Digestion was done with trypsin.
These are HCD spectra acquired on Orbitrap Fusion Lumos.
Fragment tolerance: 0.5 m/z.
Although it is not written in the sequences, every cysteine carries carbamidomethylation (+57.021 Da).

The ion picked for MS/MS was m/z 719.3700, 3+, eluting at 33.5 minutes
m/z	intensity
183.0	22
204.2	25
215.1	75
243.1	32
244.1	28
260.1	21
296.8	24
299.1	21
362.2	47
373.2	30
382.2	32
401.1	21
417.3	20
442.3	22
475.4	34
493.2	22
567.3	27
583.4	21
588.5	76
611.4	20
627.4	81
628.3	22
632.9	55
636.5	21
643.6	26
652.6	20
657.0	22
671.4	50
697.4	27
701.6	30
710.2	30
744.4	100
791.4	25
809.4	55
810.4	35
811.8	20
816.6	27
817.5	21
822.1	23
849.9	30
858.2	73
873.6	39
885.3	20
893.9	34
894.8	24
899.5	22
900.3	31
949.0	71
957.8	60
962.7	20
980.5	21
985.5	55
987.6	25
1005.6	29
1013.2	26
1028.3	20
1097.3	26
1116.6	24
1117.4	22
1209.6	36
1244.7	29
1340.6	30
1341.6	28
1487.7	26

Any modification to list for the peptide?
No, none.

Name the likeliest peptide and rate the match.
1. LEQANLFSHENEGVIIGTGK (prob. 0.99)

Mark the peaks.
y2 204.2; a2 215.1; b2 243.1; y4 362.2; b4 442.3; y5 475.4; y6 588.5; y12^2 627.4; y8 744.4; b7 816.6; y16^2 858.2; y9 873.6; y17^2 893.9; y18^2 957.8; y10 987.6; b19^2 1005.6; y19-18^2 1013.2; y11 1116.6; y13 1340.6; y13 iso1 1341.6; y14 1487.7

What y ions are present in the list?
y2, y4, y5, y6, y8, y9, y10, y11, y12, y13, y14, y16, y17 and y18.

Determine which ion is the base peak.
The peak at m/z 744.4 belongs to y8, i.e. the last 8 residues (GVIIGTGK), charge 1+.